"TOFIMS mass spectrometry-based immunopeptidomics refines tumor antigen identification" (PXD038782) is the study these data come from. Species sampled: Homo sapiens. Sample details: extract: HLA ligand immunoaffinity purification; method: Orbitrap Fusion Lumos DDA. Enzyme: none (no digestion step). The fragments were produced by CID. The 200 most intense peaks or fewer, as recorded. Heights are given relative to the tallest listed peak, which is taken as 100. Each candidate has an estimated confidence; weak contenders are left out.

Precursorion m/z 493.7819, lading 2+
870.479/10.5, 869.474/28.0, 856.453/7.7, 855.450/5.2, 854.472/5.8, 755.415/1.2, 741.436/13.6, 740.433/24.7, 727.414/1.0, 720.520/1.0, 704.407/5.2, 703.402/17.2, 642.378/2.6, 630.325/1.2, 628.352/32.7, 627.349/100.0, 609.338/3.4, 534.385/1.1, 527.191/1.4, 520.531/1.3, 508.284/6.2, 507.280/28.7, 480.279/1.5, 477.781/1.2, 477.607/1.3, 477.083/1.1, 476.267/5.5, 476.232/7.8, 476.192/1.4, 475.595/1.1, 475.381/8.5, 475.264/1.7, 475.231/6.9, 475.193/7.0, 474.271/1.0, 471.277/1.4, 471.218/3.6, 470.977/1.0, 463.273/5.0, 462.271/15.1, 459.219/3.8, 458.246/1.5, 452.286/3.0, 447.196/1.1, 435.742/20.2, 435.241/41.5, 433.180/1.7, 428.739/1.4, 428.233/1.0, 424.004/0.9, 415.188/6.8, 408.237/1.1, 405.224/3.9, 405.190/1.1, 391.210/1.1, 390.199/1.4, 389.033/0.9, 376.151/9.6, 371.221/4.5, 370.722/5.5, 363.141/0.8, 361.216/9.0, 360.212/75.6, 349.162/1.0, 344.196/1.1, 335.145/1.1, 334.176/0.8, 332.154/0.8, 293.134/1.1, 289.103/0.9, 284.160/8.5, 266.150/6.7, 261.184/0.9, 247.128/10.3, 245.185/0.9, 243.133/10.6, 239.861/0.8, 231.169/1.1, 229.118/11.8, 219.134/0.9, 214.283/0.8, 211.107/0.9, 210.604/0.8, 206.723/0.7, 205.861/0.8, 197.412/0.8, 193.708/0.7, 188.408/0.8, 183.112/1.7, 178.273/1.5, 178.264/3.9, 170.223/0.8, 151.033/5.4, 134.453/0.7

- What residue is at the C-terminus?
  V = valine.

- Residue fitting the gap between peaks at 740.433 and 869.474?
  Delta = 129.041; match: glutamate (E) (residue mass 129.043).

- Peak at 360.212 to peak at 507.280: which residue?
  The distance between the peaks is 147.068, which fits the residue mass of phenylalanine (F), 147.068.

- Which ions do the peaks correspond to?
  y2 +EV at 247.13; y3 +L at 360.21; y4 +F at 507.28; y6 +PV at 703.40; b3 +PSV at 284.16; b5 +PV at 480.28; b6 +F at 627.35; b7 +L at 740.43; b8 +E at 869.47; y2-H2O at 229.12; b3-H2O at 266.15; b5-H2O at 462.27; b6-H2O at 609.34; a5 at 452.29; int(LE) at 243.13; int(PVF) at 344.20; int(FLE) at 390.20; y3 M+1 at 361.22; b5-H2O M+1 at 463.27; y4 M+1 at 508.28; b6 M+1 at 628.35; y6 M+1 at 704.41; b7 M+1 at 741.44; b8 M+1 at 870.48

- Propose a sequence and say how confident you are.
  PSVPVFLEV, probability 0.99

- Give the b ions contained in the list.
  b3, b5, b6, b7 and b8.